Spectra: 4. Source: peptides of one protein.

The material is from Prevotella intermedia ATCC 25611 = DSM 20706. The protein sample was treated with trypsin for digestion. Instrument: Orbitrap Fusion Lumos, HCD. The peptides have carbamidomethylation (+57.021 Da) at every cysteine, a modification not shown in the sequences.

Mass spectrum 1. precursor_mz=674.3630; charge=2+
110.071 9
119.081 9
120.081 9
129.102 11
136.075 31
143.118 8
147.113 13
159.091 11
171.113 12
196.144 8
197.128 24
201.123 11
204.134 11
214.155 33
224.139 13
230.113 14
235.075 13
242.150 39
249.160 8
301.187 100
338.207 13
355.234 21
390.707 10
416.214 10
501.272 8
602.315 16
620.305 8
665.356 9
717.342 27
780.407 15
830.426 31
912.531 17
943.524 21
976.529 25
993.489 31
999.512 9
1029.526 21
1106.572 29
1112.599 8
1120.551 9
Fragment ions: 147.113: y1 +K, 204.134: y2 +G, 301.187: y3 +P, 416.214: y4 +D, 602.315: y6 +SV, 717.342: y7 +D, 830.426: y8 +L, 993.489: y9 +Y, 1106.572: y10 +L, 242.150: b2 +QL, 355.234: b3 +L, 129.102: y1-H2O, 224.139: b2-H2O, 338.207: b3-NH3, 501.272: b4-NH3, 1029.526: b9-H2O, 214.155: a2, 665.356: parent-H2O++, 136.075: immonium Y
First choice: QLLYLDSVDPGK
Estimated confidence: 0.99
Alternative assignments: none in contention

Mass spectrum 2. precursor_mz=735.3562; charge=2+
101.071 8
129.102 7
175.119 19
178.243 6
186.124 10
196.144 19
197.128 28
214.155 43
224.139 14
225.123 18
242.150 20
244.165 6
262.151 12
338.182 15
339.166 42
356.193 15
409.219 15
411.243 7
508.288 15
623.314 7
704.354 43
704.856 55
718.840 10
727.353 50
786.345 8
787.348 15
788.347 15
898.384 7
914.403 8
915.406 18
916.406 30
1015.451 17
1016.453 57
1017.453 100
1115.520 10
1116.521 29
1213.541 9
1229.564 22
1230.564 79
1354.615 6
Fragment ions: 175.119: y1 +R, 262.151: y2 +S, 409.219: y3 +F, 508.288: y4 +V, 623.314: y5 +D, 786.345: y6 +M[Dioxidation], 914.403: y7 +Q, 1015.451: y8 +T, 242.150: b2 +QL, 356.193: b3 +N, 224.139: b2-H2O, 225.123: b2-NH3, 338.182: b3-H2O, 339.166: b3-NH3, 101.071: a1, 214.155: a2
First choice: QLNVTQM[Dioxidation]DVFSR
Estimated confidence: 0.90
Alternative assignments: none in contention

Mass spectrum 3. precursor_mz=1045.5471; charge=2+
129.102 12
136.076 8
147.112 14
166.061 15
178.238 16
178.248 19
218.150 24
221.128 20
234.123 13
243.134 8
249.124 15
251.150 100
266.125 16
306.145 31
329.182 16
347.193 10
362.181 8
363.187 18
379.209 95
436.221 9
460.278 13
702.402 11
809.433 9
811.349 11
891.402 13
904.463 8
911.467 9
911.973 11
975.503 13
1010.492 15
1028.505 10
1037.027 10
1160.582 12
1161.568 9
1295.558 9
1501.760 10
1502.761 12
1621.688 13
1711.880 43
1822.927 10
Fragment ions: 147.112: y1 +K, 218.150: y2 +A, 347.193: y3 +E, 460.278: y4 +I, 702.402: y6 +IE, 904.463: y8 +SD, 975.503: y9 +A, 1160.582: y11 +GQ, 1711.880: y17, 251.150: b2 +IH, 379.209: b3 +Q, 1501.760: b15, 129.102: y1-H2O, 329.182: y3-H2O, 1822.927: y18-NH3, 911.467: y18-H2O++, 911.973: y18-NH3++, 362.181: b3-NH3, 1037.027: parent-NH3++, 243.134: internal IE, 266.125: internal HQ, 1502.761: b15 iso1
First choice: IHQPLGGVQGQASDIEIEAK
Estimated confidence: 0.99
Alternative assignments: none in contention

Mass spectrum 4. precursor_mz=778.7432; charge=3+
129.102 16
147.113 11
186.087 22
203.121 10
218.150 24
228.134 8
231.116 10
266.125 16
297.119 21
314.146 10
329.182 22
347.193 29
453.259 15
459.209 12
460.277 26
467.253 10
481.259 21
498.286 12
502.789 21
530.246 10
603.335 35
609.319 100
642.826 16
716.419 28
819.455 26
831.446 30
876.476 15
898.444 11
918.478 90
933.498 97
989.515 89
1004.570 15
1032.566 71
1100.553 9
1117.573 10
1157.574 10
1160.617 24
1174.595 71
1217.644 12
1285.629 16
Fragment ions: 147.113: y1 +K, 218.150: y2 +A, 347.193: y3 +E, 460.277: y4 +I, 603.335: y5 +E[Methyl], 716.419: y6 +I, 831.446: y7 +D, 918.478: y8 +S, 989.515: y9 +A, 1117.573: y10 +Q, 1174.595: y11 +G, 231.116: b2 +VM, 481.259: b4 +IH, 609.319: b5 +Q, 819.455: b7 +PL, 876.476: b8 +G, 933.498: b9 +G, 467.253: b9++, 1032.566: b10 +V, 1160.617: b11 +Q, 1217.644: b12 +G, 129.102: y1-H2O, 329.182: y3-H2O, 1100.553: y10-NH3, 1157.574: y11-NH3, 1285.629: y12-NH3, 642.826: y12-H2O++, 203.121: a2, 1004.570: a10, 186.087: internal QG, 228.134: internal VQ, 266.125: internal HQ, 314.146: internal QGQ, 459.209: internal SDIE[Methyl]
First choice: VMIHQPLGGVQGQASDIE[Methyl]IEAK
Estimated confidence: 0.90
Alternative assignments: none in contention

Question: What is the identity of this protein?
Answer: ATP-dependent Clp protease proteolytic subunit (clpP, A0A2M8M9X5).

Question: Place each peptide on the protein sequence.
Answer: QLNVTQMDVFSR (39-50), QLLYLDSVDPGK (74-85), VMIHQPLGGVQGQASDIEIEAK (147-168), IHQPLGGVQGQASDIEIEAK (149-168).

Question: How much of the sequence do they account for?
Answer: They account for 46 of the protein's 229 residues (20%).